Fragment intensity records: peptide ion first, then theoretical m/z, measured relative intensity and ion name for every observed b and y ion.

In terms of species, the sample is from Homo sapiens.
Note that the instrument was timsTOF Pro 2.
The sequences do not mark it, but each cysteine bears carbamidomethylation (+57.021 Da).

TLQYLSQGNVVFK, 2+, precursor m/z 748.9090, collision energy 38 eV
294.181 / 924 = y2+; 343.198 / 612 = b3+
393.250 / 350 = y3+; 506.261 / 125 = b4+
606.361 / 462 = y5+; 619.345 / 275 = b5+
663.382 / 375 = y6+; 706.377 / 974 = b6+
791.441 / 250 = y7+; 878.473 / 125 = y8+
991.557 / 262 = y9+; 1154.620 / 999 = y10+
1282.679 / 250 = y11+

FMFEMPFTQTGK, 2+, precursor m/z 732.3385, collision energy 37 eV
279.116 / 362 = b2+; 305.182 / 250 = y3+
426.185 / 262 = b3+; 433.241 / 137 = y4+
534.288 / 381 = y5+; 555.227 / 518 = b4+
681.357 / 219 = y6+; 686.268 / 137 = b5+
778.409 / 999 = y7+; 909.450 / 443 = y8+
1038.492 / 237 = y9+; 1159.495 / 62 = b9+
1185.561 / 206 = y10+

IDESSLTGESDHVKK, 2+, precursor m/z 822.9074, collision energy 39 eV
358.161 / 484 = b3+; 511.335 / 203 = y4+
532.225 / 671 = b5+; 626.362 / 640 = y5+
645.309 / 484 = b6+; 713.394 / 687 = y6+
746.357 / 375 = b7+; 803.378 / 390 = b8+
842.437 / 156 = y7+; 899.458 / 359 = y8+
1000.506 / 687 = y9+; 1113.590 / 468 = y10+
1200.622 / 593 = y11+; 1287.654 / 999 = y12+
1531.724 / 593 = y14+

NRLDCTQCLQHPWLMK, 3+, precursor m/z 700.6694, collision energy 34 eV
278.153 / 808 = y2+; 380.674 / 701 = b6++
384.235 / 999 = b3+; 391.237 / 383 = y3+
406.218 / 659 = y6++; 444.703 / 797 = b7++
499.262 / 308 = b4+; 524.719 / 425 = b8++
577.317 / 383 = y4+; 581.261 / 361 = b9++
659.293 / 595 = b5+; 674.369 / 298 = y5+
721.358 / 584 = y11++; 760.341 / 755 = b6+
801.373 / 234 = y12++; 811.428 / 138 = y6+
855.385 / 521 = b13++; 888.399 / 584 = b7+
911.927 / 850 = b14++; 939.487 / 308 = y7+
1048.430 / 244 = b8+; 1212.602 / 106 = y9+
1289.573 / 521 = b10+

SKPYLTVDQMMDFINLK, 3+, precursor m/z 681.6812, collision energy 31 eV
374.240 / 716 = y3+; 452.742 / 554 = b8++
487.324 / 324 = y4+; 570.283 / 580 = y9++
589.334 / 513 = b5+; 634.392 / 526 = y5+
690.382 / 486 = b6+; 749.419 / 149 = y6+
778.860 / 135 = b13++; 880.460 / 162 = y7+
904.477 / 770 = b8+; 1011.500 / 999 = y8+
1032.536 / 419 = b9+; 1163.577 / 297 = b10+
1254.586 / 297 = y10+; 1353.654 / 635 = y11+
1567.786 / 283 = y13+